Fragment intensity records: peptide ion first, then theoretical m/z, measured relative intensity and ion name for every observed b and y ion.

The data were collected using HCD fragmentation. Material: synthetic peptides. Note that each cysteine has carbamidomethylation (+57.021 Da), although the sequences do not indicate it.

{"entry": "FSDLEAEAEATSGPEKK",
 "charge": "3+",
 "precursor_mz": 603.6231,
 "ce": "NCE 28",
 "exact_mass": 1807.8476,
 "Mz": [147.1128, 235.1077, 275.2078, 350.1347, 373.7058, 409.2243, 463.2187, 473.7456, 501.3031, 509.2642, 558.3246, 573.7855, 592.2613, 609.3041, 645.3566, 663.2985, 673.8253, 730.3674, 746.4043, 787.8809, 792.3410, 817.4414, 831.3969, 863.3781, 946.4840, 992.4207, 1017.5211, 1146.5637, 1217.6008, 1346.6434],
 "h": [6, 28, 8, 23, 4, 4, 3, 1, 4, 8, 8, 8, 6, 29, 12, 2, 44, 32, 15, 100, 4, 16, 82, 3, 8, 2, 11, 5, 5, 2],
 "annotation": ["y1+", "b2+", "y2+", "b3+", "y7++", "y8++", "b4+", "y9++", "y4+", "y10++", "y5+", "y11++", "b5+", "y12++", "y6+", "b6+", "y13++", "y14++", "y7+", "y15++", "b7+", "y8+", "y16++", "b8+", "y9+", "b9+", "y10+", "y11+", "y12+", "y13+"]}

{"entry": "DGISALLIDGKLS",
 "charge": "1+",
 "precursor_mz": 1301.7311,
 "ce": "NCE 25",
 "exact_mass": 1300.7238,
 "Mz": [286.1397, 347.2289, 373.1718, 404.2504, 444.2089, 519.2773, 557.2930, 632.3614, 670.3770, 745.4454, 783.4611, 858.5295, 898.4880, 929.5666, 955.5095, 1016.5986, 1083.6045, 1129.6827, 1186.7042, 1196.6885],
 "h": [2, 2, 1, 10, 11, 17, 45, 21, 79, 20, 40, 9, 21, 6, 11, 11, 27, 1, 17, 100],
 "annotation": ["b3+", "y3+", "b4+", "y4+", "b5+", "y5+", "b6+", "y6+", "b7+", "y7+", "b8+", "y8+", "b9+", "y9+", "b10+", "y10+", "b11+", "y11+", "y12+", "b12+"]}

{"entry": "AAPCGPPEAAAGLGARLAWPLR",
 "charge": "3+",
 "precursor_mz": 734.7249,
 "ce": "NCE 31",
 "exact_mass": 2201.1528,
 "Mz": [143.0815, 175.1190, 240.1343, 288.2030, 385.2558, 400.1649, 457.1864, 571.3351, 576.8536, 605.3644, 640.8829, 642.3722, 676.4015, 711.9200, 776.4413, 824.9677, 873.4941, 902.0048, 909.4594, 982.0201, 1030.5465],
 "h": [4, 8, 2, 1, 2, 2, 4, 1, 1, 2, 3, 2, 6, 12, 3, 24, 53, 100, 2, 27, 14],
 "annotation": ["b2+", "y1+", "b3+", "y2+", "y3+", "b4+", "b5+", "y4+", "y10++", "y11++", "y12++", "y5+", "y13++", "y14++", "y15++", "y16++", "y17++", "y18++", "b19++", "y19++", "y20++"]}

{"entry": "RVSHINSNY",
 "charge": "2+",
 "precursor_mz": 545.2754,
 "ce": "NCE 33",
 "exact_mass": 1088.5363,
 "Mz": [182.0812, 240.6375, 256.1768, 296.1241, 297.1795, 343.2088, 354.2010, 383.1561, 397.7170, 454.7385, 480.2677, 497.1991, 593.3518, 707.3947, 747.3420, 794.4268, 834.3741, 908.4697],
 "h": [8, 14, 4, 11, 18, 7, 88, 6, 36, 30, 100, 3, 57, 29, 2, 11, 2, 11],
 "annotation": ["y1+", "b4++", "b2+", "y2+", "b5++", "b3+", "b6++", "y3+", "b7++", "b8++", "b4+", "y4+", "b5+", "b6+", "y6+", "b7+", "y7+", "b8+"]}

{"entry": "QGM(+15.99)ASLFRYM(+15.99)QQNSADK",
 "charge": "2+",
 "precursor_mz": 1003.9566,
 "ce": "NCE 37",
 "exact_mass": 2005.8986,
 "Mz": [147.1128, 186.0873, 262.1397, 333.1768, 404.1598, 420.2089, 534.2518, 662.3104, 790.3690, 873.3903, 907.4454],
 "h": [67, 27, 100, 46, 11, 57, 39, 15, 13, 16, 12],
 "annotation": ["y1+", "b2+", "y2+", "y3+", "b4+", "y4+", "y5+", "y6+", "y7+", "b15++", "b8+"]}

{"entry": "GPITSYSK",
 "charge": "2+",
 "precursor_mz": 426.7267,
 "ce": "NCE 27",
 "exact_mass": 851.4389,
 "Mz": [147.1128, 155.0815, 234.1448, 268.1656, 349.6896, 369.2133, 397.2082, 398.2160, 456.2453, 484.2402, 585.2878, 698.3719, 795.4247],
 "h": [5, 72, 13, 10, 1, 4, 9, 29, 1, 22, 100, 64, 1],
 "annotation": ["y1+", "b2+", "y2+", "b3+", "y6++", "b4+", "y3+", "y7++", "b5+", "y4+", "y5+", "y6+", "y7+"]}

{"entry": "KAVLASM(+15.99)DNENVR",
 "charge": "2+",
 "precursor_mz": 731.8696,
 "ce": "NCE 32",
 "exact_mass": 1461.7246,
 "Mz": [175.1190, 200.1394, 274.1874, 299.2078, 388.2303, 412.2918, 483.3289, 490.7087, 526.2273, 570.3610, 582.7693, 631.3158, 746.3428, 832.4233, 893.3782, 980.4102, 1051.4473, 1075.5088, 1164.5314, 1263.5997, 1334.6368],
 "h": [18, 17, 3, 43, 13, 39, 38, 3, 2, 8, 4, 44, 24, 7, 15, 78, 100, 2, 65, 23, 20],
 "annotation": ["y1+", "b2+", "y2+", "b3+", "y3+", "b4+", "b5+", "y8++", "y9++", "b6+", "y10++", "y5+", "y6+", "b8+", "y7+", "y8+", "y9+", "b10+", "y10+", "y11+", "y12+"]}

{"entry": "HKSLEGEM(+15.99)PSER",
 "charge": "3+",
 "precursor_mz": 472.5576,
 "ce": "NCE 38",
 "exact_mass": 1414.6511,
 "Mz": [175.1190, 244.6268, 266.1612, 298.1635, 304.1616, 318.1445, 326.6743, 353.1932, 391.1936, 391.1956, 464.7133, 466.2773, 488.2463, 595.3198, 635.2817, 652.3413, 781.3839, 821.3458],
 "h": [25, 12, 10, 1, 4, 2, 2, 3, 18, 18, 1, 2, 100, 5, 7, 3, 8, 2],
 "annotation": ["y1+", "y4++", "b2+", "b5++", "y2+", "y5++", "b6++", "b3+", "y3+", "b7++", "b8++", "b4+", "y4+", "b5+", "y5+", "b6+", "b7+", "y7+"]}